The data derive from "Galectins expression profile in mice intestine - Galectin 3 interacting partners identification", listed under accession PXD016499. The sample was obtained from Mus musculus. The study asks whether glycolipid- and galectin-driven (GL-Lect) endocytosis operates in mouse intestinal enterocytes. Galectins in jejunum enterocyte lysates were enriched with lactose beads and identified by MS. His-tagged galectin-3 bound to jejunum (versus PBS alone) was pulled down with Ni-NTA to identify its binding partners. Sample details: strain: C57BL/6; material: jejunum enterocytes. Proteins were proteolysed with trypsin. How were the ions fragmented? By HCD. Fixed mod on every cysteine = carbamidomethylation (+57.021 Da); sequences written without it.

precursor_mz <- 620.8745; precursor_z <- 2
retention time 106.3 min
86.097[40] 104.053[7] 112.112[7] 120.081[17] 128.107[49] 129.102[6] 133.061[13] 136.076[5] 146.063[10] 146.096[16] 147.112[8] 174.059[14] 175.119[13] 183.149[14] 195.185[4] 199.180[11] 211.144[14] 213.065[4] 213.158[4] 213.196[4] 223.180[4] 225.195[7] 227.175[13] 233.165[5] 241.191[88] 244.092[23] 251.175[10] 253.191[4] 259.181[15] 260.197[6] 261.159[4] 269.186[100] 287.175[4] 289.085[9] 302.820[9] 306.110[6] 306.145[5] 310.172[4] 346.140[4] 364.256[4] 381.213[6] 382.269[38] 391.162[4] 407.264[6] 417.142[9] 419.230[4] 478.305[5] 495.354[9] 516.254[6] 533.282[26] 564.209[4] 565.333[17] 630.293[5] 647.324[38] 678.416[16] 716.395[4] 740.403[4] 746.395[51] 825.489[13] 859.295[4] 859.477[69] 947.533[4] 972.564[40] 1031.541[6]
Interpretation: (+42.01)-LLILVNPFGGR (0.70)
What each peak is: [(86.097, "imm(L/I)"), (120.081, "imm(F)"), (128.107, "a(1)"), (175.119, "y(1)"), (199.180, "internal-LI-CO"), (213.158, "internal-LV"), (227.175, "internal-LI"), (241.191, "a(2)"), (251.175, "b(2)-H2O"), (269.186, "b(2)"), (364.256, "b(3)-H2O"), (382.269, "b(3)"), (495.354, "b(4)"), (516.254, "y(5)-NH3"), (533.282, "y(5)"), (630.293, "y(6)-NH3"), (647.324, "y(6)"), (746.395, "y(7)"), (859.477, "y(8)"), (972.564, "y(9)")]